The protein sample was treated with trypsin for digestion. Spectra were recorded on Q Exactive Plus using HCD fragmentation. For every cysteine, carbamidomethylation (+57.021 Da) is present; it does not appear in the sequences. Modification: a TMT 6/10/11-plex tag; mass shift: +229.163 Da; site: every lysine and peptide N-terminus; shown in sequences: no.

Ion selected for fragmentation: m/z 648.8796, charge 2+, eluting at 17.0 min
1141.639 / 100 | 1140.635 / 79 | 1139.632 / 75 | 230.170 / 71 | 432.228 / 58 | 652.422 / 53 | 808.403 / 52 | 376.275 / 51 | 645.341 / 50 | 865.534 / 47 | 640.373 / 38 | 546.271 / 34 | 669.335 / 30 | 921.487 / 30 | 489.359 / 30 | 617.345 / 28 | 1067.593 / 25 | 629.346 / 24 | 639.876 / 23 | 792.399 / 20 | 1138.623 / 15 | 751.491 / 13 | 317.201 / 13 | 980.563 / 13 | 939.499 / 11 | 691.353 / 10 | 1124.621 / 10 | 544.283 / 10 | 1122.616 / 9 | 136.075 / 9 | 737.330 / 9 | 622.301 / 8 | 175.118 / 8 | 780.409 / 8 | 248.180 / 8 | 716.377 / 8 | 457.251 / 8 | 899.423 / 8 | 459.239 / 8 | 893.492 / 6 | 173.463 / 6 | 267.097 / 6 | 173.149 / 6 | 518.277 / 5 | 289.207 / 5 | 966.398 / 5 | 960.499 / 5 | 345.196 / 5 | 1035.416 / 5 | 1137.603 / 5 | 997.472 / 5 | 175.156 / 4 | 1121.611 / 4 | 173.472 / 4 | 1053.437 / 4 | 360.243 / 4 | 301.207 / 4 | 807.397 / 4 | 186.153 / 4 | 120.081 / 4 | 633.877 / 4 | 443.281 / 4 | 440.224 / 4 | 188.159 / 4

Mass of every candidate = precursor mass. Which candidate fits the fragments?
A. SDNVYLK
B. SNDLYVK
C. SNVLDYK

A, SDNVYLK. The matched b and y ions number 12 for A, 6 for B and 4 for C.

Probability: 99%
Annotation: {"376.275": "y1", "489.359": "y2", "652.422": "y3", "751.491": "y4", "865.534": "y5", "980.563": "y6", "317.201": "b1", "432.228": "b2", "546.271": "b3", "645.341": "b4", "808.403": "b5", "921.487": "b6", "289.207": "a1", "518.277": "a3", "617.345": "a4", "780.409": "a5", "893.492": "a6", "639.876": "precursor-H2O^2", "640.373": "precursor-NH3^2", "136.075": "immonium Y", "230.170": "whole tag"}
Probable second peptide in the scan: AAAADSPFYR [z=2] - y1 175.118, b3 443.281, b5 629.346, y5 669.335, b6 716.377, b8 960.499, y9 997.472